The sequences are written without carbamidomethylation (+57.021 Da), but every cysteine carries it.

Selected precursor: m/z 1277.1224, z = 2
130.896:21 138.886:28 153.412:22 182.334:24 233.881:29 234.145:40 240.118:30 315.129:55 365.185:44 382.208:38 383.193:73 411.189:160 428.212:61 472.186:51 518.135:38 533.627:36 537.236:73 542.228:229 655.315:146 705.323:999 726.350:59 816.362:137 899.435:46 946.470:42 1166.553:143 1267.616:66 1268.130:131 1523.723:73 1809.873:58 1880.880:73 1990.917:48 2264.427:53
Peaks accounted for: y7 705.32 | b5-NH3 542.23 | b4-NH3 411.19 | b6-NH3 655.32 | y11 1166.55 | y8-NH3 816.36 | prec-NH3++ 1268.13 | y18 1880.88 | y5 537.24 | prec-H2O++ 1267.62 | b4 428.21 | b7-NH3 726.35 | y17 1809.87 | b3 315.13 | internal PAGDM 472.19 | b9-H2O 899.44 | y3 365.19 | y9 946.47 | y2 234.15
Match: QEGLMIASSLLNEGYLQPAGDMSK isolated at M+1 (highly likely)
Modified residues: none
Formula: C109H178N28O38S2
Calculated monoisotopic mass: 2551.2298 Da
From protein: Pleckstrin (PLEK, P08567)
Location: 175-198
Species: Homo sapiens
Precursor neutral mass: 2552.230 Da (M+1 peak)

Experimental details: The origin of the sample is Homo sapiens. Protease used: trypsin. Fragmented by HCD.